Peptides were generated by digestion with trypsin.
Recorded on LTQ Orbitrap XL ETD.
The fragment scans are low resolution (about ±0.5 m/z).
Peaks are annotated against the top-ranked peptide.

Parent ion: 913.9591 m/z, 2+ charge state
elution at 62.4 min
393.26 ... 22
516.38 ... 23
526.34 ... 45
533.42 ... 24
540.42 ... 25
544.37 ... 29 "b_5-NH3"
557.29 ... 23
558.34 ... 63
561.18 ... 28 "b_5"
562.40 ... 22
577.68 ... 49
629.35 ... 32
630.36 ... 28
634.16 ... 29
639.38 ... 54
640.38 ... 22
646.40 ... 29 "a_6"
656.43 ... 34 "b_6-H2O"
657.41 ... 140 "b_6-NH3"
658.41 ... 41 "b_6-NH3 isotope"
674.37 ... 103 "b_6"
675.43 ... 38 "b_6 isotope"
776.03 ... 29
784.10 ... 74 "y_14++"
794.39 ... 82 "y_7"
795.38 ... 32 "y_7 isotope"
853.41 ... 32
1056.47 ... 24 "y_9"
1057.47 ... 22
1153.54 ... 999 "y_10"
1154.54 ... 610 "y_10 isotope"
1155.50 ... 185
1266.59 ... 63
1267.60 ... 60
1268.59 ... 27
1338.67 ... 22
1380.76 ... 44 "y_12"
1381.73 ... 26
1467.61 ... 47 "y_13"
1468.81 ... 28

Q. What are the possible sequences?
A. LFVSNLPFDC(cam)TSSALR, very high

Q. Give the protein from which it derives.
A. RNA-binding protein (TCDM_03380, V5BNY3), residues 198 to 213.

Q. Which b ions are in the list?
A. b5 and b6.